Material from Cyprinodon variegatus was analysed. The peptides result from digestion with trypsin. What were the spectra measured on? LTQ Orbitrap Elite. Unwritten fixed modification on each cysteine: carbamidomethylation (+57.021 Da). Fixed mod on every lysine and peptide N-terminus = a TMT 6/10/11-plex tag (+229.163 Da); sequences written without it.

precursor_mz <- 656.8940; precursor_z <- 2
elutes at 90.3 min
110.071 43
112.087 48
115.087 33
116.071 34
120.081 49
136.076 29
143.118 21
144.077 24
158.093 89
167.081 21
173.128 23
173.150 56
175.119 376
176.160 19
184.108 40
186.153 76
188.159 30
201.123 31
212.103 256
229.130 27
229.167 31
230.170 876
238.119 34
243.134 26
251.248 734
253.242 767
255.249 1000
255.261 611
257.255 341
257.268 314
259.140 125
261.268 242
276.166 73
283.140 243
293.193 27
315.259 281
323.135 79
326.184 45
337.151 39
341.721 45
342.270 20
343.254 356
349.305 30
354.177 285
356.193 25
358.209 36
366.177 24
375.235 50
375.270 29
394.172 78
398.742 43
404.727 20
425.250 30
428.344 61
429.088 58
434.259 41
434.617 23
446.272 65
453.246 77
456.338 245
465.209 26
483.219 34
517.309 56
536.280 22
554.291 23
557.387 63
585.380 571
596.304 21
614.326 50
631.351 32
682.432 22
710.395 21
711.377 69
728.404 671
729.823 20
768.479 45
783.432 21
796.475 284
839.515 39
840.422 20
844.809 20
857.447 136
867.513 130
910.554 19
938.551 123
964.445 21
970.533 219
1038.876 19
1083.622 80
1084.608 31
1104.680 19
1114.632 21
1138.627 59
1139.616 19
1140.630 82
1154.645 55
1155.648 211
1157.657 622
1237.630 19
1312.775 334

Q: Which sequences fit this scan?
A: LIEPNAAVTR - near certain, 99%

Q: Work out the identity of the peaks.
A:
- 230.170: whole tag
- 728.404: y7+
- 585.380: b3+
- 175.119: y1+
- 343.254: b1+
- 1312.775: precursor+
- 354.177: int PNAA
- 796.475: b5+
- 315.259: a1+
- 456.338: b2+
- 283.140: int PNA
- 970.533: y9+
- 857.447: y8+
- 867.513: b6+
- 259.140: y2-NH3+
- 938.551: b7+
- 158.093: y1-NH3+
- 453.246: int PNAAV
- 276.166: y2+
- 711.377: y7-NH3+
- 446.272: y4+
- 557.387: a3+
- 428.344: a2+
- 517.309: y5+
- 375.235: y3+
- 614.326: y6-NH3+
- 112.087: R-NH3 immonium
- 768.479: a5+
- 839.515: a6+
- 358.209: y3-NH3+
- 631.351: y6+
- 356.193: y7-NH3++
- 554.291: int PNAAVT
- 682.432: b4+
- 710.395: y7-H2O+
- 840.422: y8-NH3+
- 910.554: a7+

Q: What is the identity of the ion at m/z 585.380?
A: Ion b3+ is the peak at m/z 585.380: the first 3 residues (LIE), charge 1+.

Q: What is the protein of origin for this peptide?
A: 4-hydroxy-2-oxoglutarate aldolase, mitochondrial (A0A3Q2CAN0), residues 266 to 275.